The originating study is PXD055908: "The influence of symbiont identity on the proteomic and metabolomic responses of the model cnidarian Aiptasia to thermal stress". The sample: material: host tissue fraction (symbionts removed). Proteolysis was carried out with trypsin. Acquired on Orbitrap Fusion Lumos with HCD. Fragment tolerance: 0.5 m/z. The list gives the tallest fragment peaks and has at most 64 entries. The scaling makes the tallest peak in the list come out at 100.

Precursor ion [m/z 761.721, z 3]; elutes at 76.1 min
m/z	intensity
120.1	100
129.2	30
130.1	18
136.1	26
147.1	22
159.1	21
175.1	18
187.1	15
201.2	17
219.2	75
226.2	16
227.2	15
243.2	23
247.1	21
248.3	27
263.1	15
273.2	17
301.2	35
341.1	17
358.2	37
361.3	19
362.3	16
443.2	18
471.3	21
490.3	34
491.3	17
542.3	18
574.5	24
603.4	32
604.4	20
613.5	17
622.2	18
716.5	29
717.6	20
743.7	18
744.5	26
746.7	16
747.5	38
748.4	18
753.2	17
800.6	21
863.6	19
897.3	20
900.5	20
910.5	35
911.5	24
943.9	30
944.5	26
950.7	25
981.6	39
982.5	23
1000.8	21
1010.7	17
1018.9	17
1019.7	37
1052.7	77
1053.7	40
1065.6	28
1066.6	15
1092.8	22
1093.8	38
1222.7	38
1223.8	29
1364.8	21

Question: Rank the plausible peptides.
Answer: VFDEWNKGELDSFLIEITK
Confidence in the match: 99%
Alternative assignments: none in contention

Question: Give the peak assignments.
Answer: 120.1 [immonium F]; 219.2 [a2]; 490.3 [y4]; 603.4 [y5]; 129.2 [y1-H2O]; 716.5 [y6]; 1065.6 [y9]; 248.3 [y2]; 950.7 [y8]; 1092.8 [y18++]; 147.1 [y1]; 159.1 [immonium W]; 247.1 [b2]; 1364.8 [y12]; 897.3 [y15++]; 361.3 [y3]; 863.6 [y7]; 1018.9 [b17++ or y17++]; 1066.6 [y9 isotope]

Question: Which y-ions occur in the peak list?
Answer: y1, y2, y3, y4, y5, y6, y7, y8, y9, y12, y15 and y18.

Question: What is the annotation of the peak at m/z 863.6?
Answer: Peak m/z 863.6 -> y7: the last 7 residues (FLIEITK), charge 1+.

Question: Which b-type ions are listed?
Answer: b2.

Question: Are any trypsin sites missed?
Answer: 1, C-terminal to K7.